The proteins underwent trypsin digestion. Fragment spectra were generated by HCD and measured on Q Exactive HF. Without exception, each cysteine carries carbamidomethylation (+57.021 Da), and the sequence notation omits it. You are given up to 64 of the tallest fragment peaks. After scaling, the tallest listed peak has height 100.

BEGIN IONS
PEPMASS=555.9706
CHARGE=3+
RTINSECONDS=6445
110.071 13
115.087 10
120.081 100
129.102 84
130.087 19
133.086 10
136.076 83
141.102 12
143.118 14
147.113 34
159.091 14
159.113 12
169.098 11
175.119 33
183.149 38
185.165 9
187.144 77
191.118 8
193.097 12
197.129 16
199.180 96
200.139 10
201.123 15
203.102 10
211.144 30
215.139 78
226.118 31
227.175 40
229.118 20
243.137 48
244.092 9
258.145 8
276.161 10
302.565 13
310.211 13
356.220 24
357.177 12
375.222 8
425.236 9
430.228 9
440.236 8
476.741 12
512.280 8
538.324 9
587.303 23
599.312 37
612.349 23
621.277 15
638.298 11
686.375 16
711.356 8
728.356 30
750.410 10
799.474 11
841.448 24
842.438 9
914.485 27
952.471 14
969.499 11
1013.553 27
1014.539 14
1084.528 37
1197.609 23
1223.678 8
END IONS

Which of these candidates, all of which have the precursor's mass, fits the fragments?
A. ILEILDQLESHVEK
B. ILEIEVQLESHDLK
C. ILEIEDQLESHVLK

Answer A: ILEILDQLESHVEK.

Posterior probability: 90%
Peak assignments: 147.113 [y1 +K]; 276.161 [y2 +E]; 375.222 [y3 +V]; 512.280 [y4 +H]; 599.312 [y5 +S]; 728.356 [y6 +E]; 841.448 [y7 +L]; 969.499 [y8 +Q]; 1084.528 [y9 +D]; 1197.609 [y10 +L]; 227.175 [b2 +IL]; 356.220 [b3 +E]; 129.102 [y1-H2O]; 130.087 [y1-NH3]; 258.145 [y2-H2O]; 952.471 [y8-NH3]; 476.741 [y8-NH3++]; 711.356 [y12-H2O++]; 199.180 [a2]; 357.177 [int. LDQ]; 110.071 [imm H]
Likely interfering peptide: TLTEPIVDLVFHQR (3+, m/z 556.64): 175.119 [y1]; 215.139 [b2]; 440.236 [y3]; 587.303 [y4]; 686.375 [y5]; 914.485 [y7]; 1013.553 [y8]